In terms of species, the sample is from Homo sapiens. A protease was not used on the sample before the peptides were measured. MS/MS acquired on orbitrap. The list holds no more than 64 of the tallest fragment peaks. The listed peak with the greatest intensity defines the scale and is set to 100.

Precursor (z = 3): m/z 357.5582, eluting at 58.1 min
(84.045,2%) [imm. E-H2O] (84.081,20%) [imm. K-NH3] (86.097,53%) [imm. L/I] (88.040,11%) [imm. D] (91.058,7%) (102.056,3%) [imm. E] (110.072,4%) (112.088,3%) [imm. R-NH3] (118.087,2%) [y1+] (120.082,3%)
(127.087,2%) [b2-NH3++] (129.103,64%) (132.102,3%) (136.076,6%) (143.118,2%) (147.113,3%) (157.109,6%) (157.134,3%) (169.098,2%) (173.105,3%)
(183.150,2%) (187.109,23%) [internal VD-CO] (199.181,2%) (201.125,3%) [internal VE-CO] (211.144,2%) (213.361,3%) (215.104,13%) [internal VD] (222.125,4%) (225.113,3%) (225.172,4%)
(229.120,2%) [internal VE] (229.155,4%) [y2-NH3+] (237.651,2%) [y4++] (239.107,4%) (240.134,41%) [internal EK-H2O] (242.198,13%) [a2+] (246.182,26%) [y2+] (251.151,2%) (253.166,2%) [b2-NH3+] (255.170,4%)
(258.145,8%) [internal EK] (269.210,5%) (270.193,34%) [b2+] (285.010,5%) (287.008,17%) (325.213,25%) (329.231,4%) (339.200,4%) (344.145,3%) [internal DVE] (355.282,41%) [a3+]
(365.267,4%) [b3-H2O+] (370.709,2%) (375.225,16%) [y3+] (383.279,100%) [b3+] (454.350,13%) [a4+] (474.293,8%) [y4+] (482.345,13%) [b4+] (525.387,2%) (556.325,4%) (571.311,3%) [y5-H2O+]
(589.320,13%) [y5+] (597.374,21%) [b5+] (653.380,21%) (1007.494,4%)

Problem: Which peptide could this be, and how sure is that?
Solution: RILVDVEKV (99%)

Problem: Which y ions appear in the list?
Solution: y1, y2, y3, y4 and y5.

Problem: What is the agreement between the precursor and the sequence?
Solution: Referenced to the computed m/z of 357.5571, the error is +3.0 ppm.

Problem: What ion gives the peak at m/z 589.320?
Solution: The peak at m/z 589.320 belongs to y5+, i.e. the last 5 residues (DVEKV), charge 1+.

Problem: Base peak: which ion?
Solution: m/z 383.279 corresponds to b3+, i.e. the first 3 residues (RIL), charge 1+.